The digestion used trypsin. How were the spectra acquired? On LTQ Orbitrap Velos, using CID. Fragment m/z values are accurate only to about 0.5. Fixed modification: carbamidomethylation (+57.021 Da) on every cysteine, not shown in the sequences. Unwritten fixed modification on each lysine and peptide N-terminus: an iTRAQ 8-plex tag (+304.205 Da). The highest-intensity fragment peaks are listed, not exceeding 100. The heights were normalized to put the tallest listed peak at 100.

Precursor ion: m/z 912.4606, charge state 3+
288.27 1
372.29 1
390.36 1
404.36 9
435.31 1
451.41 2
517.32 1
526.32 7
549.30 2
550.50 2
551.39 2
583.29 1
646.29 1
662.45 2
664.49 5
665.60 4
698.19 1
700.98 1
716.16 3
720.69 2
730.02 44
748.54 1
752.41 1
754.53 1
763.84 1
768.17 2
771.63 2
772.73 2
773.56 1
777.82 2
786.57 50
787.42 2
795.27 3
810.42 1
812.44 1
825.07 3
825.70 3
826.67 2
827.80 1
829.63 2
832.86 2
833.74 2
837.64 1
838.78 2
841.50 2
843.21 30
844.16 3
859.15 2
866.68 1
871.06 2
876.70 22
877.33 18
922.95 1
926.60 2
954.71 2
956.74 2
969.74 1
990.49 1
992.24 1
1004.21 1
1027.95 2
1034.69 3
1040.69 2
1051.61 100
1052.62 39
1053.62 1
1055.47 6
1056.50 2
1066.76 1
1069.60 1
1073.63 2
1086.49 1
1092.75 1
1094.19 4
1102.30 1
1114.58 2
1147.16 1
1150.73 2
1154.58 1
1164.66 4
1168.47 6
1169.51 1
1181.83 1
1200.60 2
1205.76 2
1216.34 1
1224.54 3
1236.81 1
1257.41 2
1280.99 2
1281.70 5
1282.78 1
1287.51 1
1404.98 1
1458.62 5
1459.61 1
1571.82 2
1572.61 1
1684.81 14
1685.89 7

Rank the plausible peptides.
VFIM[Oxidation]DNCEELIPEYLNFIR (prob. 0.99)

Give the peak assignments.
549.30: y4
1051.61: y8
526.32: y8 2+
1164.66: y9 +I
404.36: b1 +V
664.49: b3 +FI
1200.60: b7
1458.62: b9 +EE
730.02: b9 2+
786.57: b10 2+ +L
1684.81: b11 +I
843.21: b11 2+
1094.19: b15 2+
1224.54: b17 2+ +NF
1052.62: y8 13C
1459.61: b9 13C
1685.89: b11 13C

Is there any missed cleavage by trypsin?
No site was missed.

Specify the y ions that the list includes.
y4, y8 and y9.

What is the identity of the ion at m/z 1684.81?
That's b11 at m/z 1684.81, in other words the first 11 residues (VFIMDNCEELI), charge 1+.

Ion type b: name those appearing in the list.
b1, b3, b7, b9, b10, b11, b15 and b17.